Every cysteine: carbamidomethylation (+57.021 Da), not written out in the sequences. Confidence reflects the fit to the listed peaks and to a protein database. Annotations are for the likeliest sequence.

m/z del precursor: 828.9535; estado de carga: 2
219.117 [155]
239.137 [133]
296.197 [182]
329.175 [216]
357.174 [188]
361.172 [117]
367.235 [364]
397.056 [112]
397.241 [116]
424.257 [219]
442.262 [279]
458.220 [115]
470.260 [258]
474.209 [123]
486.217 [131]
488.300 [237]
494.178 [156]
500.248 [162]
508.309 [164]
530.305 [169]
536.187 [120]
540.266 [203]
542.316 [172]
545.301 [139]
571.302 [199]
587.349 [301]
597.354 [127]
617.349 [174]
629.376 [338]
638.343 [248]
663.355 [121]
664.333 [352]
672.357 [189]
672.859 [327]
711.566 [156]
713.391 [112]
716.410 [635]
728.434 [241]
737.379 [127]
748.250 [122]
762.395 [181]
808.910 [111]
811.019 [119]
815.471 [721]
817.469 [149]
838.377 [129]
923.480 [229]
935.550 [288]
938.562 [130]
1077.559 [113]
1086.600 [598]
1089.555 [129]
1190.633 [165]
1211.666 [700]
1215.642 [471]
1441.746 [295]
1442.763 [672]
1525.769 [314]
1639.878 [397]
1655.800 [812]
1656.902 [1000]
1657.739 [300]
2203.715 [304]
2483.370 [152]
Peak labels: 488.30 (y4), 617.35 (y5 +E), 716.41 (y6 +V), 1086.60 (y9 +EQI), 1215.64 (y10 +E), 672.36 (y11²⁺ +Q), 1442.76 (y12 +V), 442.26 (b4), 571.30 (b5 +E), 663.36 (y11-H2O²⁺), 713.39 (y12-NH3²⁺), 1525.77 (y13-H2O), 296.20 (b3-H2O), 424.26 (b4-H2O), 923.48 (b8-H2O), 1656.90 (precursor), 357.17 (int VQE), 458.22 (int TVQE), 470.26 (int EQIV), 486.22 (int VQEE)
Best match: LTVQEEQIVELVEK, confident
PTMs: none
Chemical formula: C73H125N17O26
Explained intensity: 38%
Precursor neutral mass: 1655.892 Da

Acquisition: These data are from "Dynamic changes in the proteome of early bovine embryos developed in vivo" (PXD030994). Taxonomy: Bos taurus. Recorded for this sample: strain: Holstein (donor dams); material: pooled embryos; setting: developed in vivo; time: blastocyst. Proteins were proteolysed with trypsin. Spectrometer: timsTOF Pro.